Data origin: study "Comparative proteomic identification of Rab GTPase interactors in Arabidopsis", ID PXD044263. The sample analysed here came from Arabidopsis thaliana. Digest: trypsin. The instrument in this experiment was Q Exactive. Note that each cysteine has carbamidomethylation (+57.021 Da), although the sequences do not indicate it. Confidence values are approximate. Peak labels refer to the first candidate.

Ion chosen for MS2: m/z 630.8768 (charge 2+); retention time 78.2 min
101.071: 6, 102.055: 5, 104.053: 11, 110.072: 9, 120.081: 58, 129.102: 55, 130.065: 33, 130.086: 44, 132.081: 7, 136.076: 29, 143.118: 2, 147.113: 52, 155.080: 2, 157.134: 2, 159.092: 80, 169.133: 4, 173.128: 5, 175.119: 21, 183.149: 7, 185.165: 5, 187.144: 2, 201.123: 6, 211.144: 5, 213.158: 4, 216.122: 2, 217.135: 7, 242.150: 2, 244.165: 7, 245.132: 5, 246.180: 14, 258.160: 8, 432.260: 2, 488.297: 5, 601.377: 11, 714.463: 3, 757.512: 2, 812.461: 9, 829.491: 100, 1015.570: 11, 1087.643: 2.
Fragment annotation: b7 = 829.491, imm(W) = 159.092, imm(F) = 120.081, y1-H2O = 129.102, y1 = 147.113, y1-NH3 = 130.086, y2 = 246.180, b8 = 1015.570, b5 = 601.377, b7-NH3 = 812.461, b4 = 488.297, b6 = 714.463, y3 = 432.260
First choice: RIFALLDWVK
Probability correct: 99%
Modified residues: none | Theoretical neutral mass: 1259.7390 Da | Error: +0.0 ppm | Intensity explained: 69% | Cleavages seen: 6 of 9 | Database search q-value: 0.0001